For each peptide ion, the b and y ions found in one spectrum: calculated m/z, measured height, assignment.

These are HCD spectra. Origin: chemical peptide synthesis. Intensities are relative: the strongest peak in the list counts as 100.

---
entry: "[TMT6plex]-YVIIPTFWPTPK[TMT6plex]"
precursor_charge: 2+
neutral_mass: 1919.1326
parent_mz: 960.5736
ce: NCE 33
peak_mz: [376.276,393.234,473.328,492.302,574.376,601.842,605.386,658.384,671.429,718.470,857.508,916.570,1004.577,1063.639,1105.624,1202.677,1249.718,1315.761,1428.845,1447.819,1527.914]
height: [3,32,90,57,4,2,100,1,68,99,14,4,4,7,2,46,6,6,3,2,1]
assignment: ["y1","b1","y2","b2","y3","y8^2","b3","y9^2","y4","b4","y5","b6","y6","b7","y7","y8","b8","y9","y10","b10","y11"]

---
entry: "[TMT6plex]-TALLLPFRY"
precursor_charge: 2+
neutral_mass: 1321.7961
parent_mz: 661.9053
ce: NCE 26
peak_mz: [331.218,338.182,402.255,515.339,571.368,582.303,628.423,695.388,741.507,808.472,921.556,985.628,992.593]
height: [17,6,13,22,73,23,44,18,100,22,18,7,33]
assignment: ["b1","y2","b2","b3","b8^2","y4","b4","y5","b5","y6","y7","b7","y8"]

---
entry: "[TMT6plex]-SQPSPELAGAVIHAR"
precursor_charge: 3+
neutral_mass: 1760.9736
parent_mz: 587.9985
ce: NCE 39
peak_mz: [175.119,192.111,246.156,248.653,298.187,317.202,333.706,362.217,383.215,397.735,445.261,454.277,496.299,542.314,567.325,595.367,629.346,666.405,723.426,794.463,855.441,907.547,968.525,1036.590,1039.562,1096.584,1133.643]
height: [16,3,10,5,3,14,1,4,21,3,100,2,28,5,2,22,80,12,81,58,70,25,7,8,2,2,17]
assignment: ["y1","y3^2","y2","y4^2","y5^2","b1","y6^2","y7^2","y3","y8^2","b2","y9^2","y4","b3","y11^2","y5","b4","y6","y7","y8","b6","y9","b7","y10","b8","b9","y11"]

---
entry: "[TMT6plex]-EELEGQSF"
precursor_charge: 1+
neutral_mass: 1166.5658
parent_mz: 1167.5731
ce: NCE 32
peak_mz: [253.118,359.213,488.255,601.339,730.382,787.404,915.462,1002.494]
height: [2,34,86,57,100,46,68,29]
assignment: ["y2","b1","b2","b3","b4","b5","b6","b7"]

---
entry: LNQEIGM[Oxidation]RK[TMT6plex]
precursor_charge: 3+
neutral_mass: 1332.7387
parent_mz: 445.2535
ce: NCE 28
peak_mz: [228.134,340.210,356.193,368.720,376.276,425.263,485.235,489.784,553.813,610.835]
height: [18,2,3,34,2,34,2,43,100,84]
assignment: ["b2","y3^2","b3","y4^2","y1","y5^2","b4","y6^2","y7^2","y8^2"]

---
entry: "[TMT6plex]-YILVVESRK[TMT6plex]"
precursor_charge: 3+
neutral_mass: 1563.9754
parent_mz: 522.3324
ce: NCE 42
peak_mz: [266.692,310.208,374.729,376.276,393.234,424.264,473.798,506.318,530.340,532.377,586.882,595.361,619.402,718.470,748.451,817.539,847.520,946.588,1059.672,1172.756]
height: [2,83,1,46,53,2,6,74,14,1,18,5,100,53,5,13,11,19,11,3]
assignment: ["y2^2","y3^2","y4^2","y1","b1","y5^2","y6^2","b2","y7^2","y2","y8^2","b8^2","b3","b4","y4","b5","y5","y6","y7","y8"]

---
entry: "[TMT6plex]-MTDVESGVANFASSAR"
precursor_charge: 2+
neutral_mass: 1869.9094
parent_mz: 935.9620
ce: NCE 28
peak_mz: [175.119,246.156,361.211,420.220,462.258,491.257,577.285,638.326,676.354,752.369,805.396,823.406,892.428,922.474,949.450,979.496,1048.518,1066.528,1119.555,1195.570,1233.598,1294.639,1380.667,1409.666,1451.704,1510.713]
height: [19,4,40,5,15,7,100,4,20,6,32,14,12,5,9,10,14,26,7,16,6,45,5,8,4,16]
assignment: ["y1","y2","b1","y4","b2","y5","b3","y6","b4","y7","b5","y8","b6","y9","b7","y10","b8","y11","b9","y12","b10","y13","b11","y14","b12","y15"]

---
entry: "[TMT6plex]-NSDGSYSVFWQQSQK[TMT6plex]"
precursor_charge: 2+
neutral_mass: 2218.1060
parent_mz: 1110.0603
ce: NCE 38
peak_mz: [344.213,376.276,431.245,504.334,546.272,591.366,603.294,690.326,719.425,847.484,853.389,940.421,1033.563,1039.489,1180.631,1186.558,1372.637]
height: [27,100,11,19,69,67,9,23,26,15,23,44,18,26,15,21,7]
assignment: ["b1","y1","b2","y2","b3","y3","b4","b5","y4","y5","b6","b7","y6","b8","y7","b9","b10"]

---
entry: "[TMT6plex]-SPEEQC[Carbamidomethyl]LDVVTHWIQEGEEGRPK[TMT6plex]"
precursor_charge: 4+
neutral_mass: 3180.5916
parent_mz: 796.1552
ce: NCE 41
peak_mz: [237.168,315.218,317.202,343.729,376.276,408.250,414.255,420.224,473.328,501.283,543.298,565.632,565.804,629.833,665.360,672.340,686.375,779.415,800.399,812.896,815.494,847.944,898.468,944.536,948.002,960.429,997.536,1001.558,1055.050,1073.513,1111.592,1130.600,1188.540,1258.659,1287.609,1371.743,1386.677,1403.669,1487.725,1557.822]
height: [5,2,52,27,62,14,3,2,81,27,78,4,14,43,3,84,75,84,100,4,13,30,20,4,9,37,6,31,6,8,5,23,85,35,19,33,7,5,4,23]
assignment: ["y2^2","y3^2","b1","y4^2","y1","y5^2","b2","y9^3","y2","y7^2","b3","y12^3","y8^2","y9^2","y15^3","b4","y10^2","y11^2","b5","b12^2","y5","y12^2","y13^2","y6","y14^2","b6","y15^2","y7","y16^2","b7","y17^2","y8","b8","y9","b9","y10","b10","b22^2","b11","y11"]

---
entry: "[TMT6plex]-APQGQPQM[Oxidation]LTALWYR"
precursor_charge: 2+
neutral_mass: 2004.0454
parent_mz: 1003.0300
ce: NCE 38
peak_mz: [175.119,301.207,338.182,398.260,524.262,526.319,583.340,637.346,647.834,708.383,711.399,808.451,809.430,922.515,936.510,1069.550,1294.661]
height: [23,100,8,4,11,14,13,7,1,14,57,2,10,9,15,1,2]
assignment: ["y1","b1","y2","b2","y3","b3","b4","y4","y10^2","y5","b5","b6","y6","y7","b7","y8","y10"]

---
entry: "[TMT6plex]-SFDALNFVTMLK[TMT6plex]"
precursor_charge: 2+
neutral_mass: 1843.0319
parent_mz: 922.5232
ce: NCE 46
peak_mz: [317.202,376.276,464.271,489.360,579.298,620.400,650.335,721.448,763.419,764.426,820.516,877.462,1024.530,1123.599]
height: [23,26,10,13,100,6,40,7,19,5,2,28,7,2]
assignment: ["b1","y1","b2","y2","b3","y3","b4","y4","b5","y11^2","y5","b6","b7","b8"]

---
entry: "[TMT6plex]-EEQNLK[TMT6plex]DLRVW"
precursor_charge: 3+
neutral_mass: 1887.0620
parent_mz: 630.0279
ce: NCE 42
peak_mz: [205.097,304.166,359.213,460.267,488.255,523.321,573.351,600.853,616.314,636.885,658.367,688.378,700.914,714.909,730.357,765.435,843.441]
height: [10,8,17,12,21,2,100,12,17,2,70,5,5,11,26,6,13]
assignment: ["y1","y2","b1","y3","b2","y6^2","y4","b6^2","b3","y8^2","b7^2","y5","y9^2","b8^2","b4","y10^2","b5"]

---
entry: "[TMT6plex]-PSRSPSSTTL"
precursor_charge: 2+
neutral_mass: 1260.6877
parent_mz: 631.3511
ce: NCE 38
peak_mz: [132.102,233.150,421.240,464.756,515.280,565.804,570.356,605.314,657.388,692.346,841.473,928.505,935.479,1029.553]
height: [22,91,27,35,71,100,19,27,8,8,8,16,9,14]
assignment: ["y1","y2","b6^2","b7^2","b8^2","b9^2","b3","y6","b4","y7","b6","b7","y9","b8"]

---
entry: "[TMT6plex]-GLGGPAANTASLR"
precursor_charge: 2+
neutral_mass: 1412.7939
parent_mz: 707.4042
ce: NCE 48
peak_mz: [175.119,287.192,288.203,375.235,400.276,446.272,457.297,479.259,514.319,547.320,611.371,661.363,682.409,732.400,753.446,803.437,867.489,900.490,957.511,968.536,1014.533]
height: [72,66,12,7,28,9,31,2,100,6,6,3,45,3,20,2,10,4,2,2,4]
assignment: ["y1","b1","y2","y3","b2","y4","b3","y10^2","b4","y5","b5","y6","b6","y7","b7","y8","b8","y9","y10","b9","y11"]